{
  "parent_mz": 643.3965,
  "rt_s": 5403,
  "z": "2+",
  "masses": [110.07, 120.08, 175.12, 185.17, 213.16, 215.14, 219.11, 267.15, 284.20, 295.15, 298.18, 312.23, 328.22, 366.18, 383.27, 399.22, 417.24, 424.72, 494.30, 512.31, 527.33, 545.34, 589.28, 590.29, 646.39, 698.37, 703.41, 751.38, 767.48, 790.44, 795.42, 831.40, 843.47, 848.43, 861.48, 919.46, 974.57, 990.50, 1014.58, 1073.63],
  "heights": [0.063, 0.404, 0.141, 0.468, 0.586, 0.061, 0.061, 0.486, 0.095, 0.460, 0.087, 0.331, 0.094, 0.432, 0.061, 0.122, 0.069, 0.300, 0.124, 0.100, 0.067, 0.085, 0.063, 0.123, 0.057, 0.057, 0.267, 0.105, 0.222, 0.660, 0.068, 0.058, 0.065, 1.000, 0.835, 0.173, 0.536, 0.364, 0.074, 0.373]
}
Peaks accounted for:
y_1	175.12
a_2	185.17
b_2	213.16
int VLA	284.20
b_3	312.23
int VVLA	383.27
y_5-18	527.33
y_5	545.34
y_6	646.39
y_7	703.41
y_8	790.44
y_9-18	843.47
y_9	861.48
y_10	974.57
y_11	1073.63
Best hit: LVVLASGTGSLLR (very high, 99%)
Mods: none
Molecular formula: C57H104N16O17
Intensity explained: 47%
Cleavages seen: 8 of 12
Protein match: Phosphoribosylglycinamide formyltransferase (purN, P9WHM5)
Position in protein: 15-27
Neutral mass: 1284.778 Da

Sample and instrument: The sample is from Mycobacterium tuberculosis H37Rv. Digestion enzyme: trypsin. MS instrument: Orbitrap Eclipse.